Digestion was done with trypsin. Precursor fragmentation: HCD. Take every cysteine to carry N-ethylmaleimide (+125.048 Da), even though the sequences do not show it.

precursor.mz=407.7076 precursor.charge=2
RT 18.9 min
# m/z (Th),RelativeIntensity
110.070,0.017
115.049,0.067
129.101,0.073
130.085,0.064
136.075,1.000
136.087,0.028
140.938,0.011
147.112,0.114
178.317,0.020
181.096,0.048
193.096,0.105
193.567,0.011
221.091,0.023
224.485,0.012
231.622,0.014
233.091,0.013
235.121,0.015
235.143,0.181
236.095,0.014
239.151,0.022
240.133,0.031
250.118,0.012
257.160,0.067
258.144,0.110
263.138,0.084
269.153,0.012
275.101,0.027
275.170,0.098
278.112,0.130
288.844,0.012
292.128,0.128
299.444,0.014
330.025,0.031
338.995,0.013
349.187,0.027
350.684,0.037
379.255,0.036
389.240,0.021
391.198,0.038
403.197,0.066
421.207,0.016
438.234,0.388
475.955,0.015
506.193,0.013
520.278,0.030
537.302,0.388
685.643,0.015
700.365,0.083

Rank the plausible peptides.
GGYVYQK (prob. 99%)

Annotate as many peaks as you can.
115.05 b2+ | 129.10 y1-H2O+ | 130.09 y1-NH3+ | 136.08 Y immonium | 147.11 y1+ | 193.10 internal GY-CO | 221.09 internal GY | 235.14 internal YV-CO | 250.12 a3+ | 257.16 y2-H2O+ | 258.14 y2-NH3+ | 263.14 internal YV | 269.15 y4++ | 275.17 y2+ | 278.11 b3+ | 292.13 internal YQ | 350.68 y5++ | 391.20 internal VYQ | 421.21 y3-NH3+ | 438.23 y3+ | 520.28 y4-NH3+ | 537.30 y4+ | 700.37 y5+

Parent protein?
RHTO0S15e04522g1_1 (RHTO0S_15e04522g, A0A061BDE3, Rhodotorula toruloides), residues 471 to 477 (other genes whose proteins hold it: 2).

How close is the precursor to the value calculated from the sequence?
Theoretical m/z 407.7083; mass error -1.8 ppm.

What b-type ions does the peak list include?
b2 and b3.